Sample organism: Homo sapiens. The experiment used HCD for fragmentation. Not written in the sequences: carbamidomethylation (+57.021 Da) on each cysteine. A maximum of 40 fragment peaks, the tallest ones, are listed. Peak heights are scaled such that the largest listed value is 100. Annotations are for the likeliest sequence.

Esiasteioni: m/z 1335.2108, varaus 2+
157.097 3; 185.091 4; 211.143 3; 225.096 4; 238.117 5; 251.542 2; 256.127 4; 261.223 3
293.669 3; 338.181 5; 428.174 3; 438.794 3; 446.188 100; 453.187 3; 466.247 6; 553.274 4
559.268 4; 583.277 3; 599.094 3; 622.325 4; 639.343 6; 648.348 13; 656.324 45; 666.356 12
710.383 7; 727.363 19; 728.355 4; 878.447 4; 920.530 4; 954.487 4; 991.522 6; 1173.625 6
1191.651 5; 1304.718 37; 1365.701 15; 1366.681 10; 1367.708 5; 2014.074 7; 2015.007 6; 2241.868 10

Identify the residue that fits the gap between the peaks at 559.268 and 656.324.
Measured gap 97.056 versus residue mass 97.053: a match to proline (P).

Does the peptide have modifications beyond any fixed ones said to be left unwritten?
Modifications to report: none.

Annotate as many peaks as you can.
- y5, 446.188
- y7, 656.324
- b12, 1304.718
- y8, 727.363
- y15, 1365.701
- b6-H2O, 648.348
- b6, 666.356
- b20, 2014.074
- b11-H2O, 1173.625
- b9, 991.522
- b4, 466.247
- internal-PSA-H2O, 238.117
- b11, 1191.651
- b3, 338.181
- internal-PS, 185.091
- y11, 954.487
- y6, 559.268
- b2, 225.096
- b5, 553.274
- internal-PSA, 256.127
- b8, 878.447
- y5-H2O, 428.174
- internal-LP, 211.143
- internal-PS-CO, 157.097

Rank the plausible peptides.
SHIQSLPDLSLLPNVTGGLAPLPSAGD
Estimated probability: 99%

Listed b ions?
b2, b3, b4, b5, b6, b8, b9, b11, b12 and b20.

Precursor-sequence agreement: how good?
The m/z calculates to 1335.2109, so the error is -0.1 ppm.